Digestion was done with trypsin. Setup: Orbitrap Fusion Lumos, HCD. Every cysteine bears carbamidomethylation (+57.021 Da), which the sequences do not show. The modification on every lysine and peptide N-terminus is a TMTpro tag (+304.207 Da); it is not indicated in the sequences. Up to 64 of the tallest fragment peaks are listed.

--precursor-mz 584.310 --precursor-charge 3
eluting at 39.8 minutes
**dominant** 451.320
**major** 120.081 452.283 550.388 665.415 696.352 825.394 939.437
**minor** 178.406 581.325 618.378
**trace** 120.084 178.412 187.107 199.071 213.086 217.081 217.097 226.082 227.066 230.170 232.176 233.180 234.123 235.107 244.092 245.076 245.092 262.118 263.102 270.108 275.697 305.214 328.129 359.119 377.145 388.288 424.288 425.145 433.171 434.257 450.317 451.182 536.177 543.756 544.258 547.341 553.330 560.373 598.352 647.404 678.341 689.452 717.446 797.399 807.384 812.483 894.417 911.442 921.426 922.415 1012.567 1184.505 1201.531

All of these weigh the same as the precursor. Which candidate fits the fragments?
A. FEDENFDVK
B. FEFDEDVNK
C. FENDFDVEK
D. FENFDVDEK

Select A (FEDENFDVK).

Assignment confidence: almost certain, 99%
Fragment ions: [(451.320, "y1"), (120.081, "F immonium"), (696.352, "b3"), (939.437, "b5"), (550.388, "y2"), (825.394, "b4"), (665.415, "y3"), (452.283, "b1"), (581.325, "b2"), (305.214, "tag ion"), (263.102, "internal FD"), (1201.531, "b7"), (911.442, "a5"), (245.076, "internal ED"), (797.399, "a4"), (1184.505, "b7-NH3"), (812.483, "y4"), (678.341, "b3-H2O"), (424.288, "a1"), (553.330, "a2"), (922.415, "b5-NH3"), (227.066, "internal ED-H2O"), (226.082, "internal EN-H2O"), (234.123, "internal NF-CO"), (647.404, "y3-H2O"), (235.107, "internal FD-CO"), (262.118, "internal NF"), (921.426, "b5-H2O"), (377.145, "internal NFD"), (807.384, "b4-H2O"), (359.119, "internal DEN"), (217.081, "internal ED-CO"), (275.697, "y2(2+)"), (244.092, "internal EN")]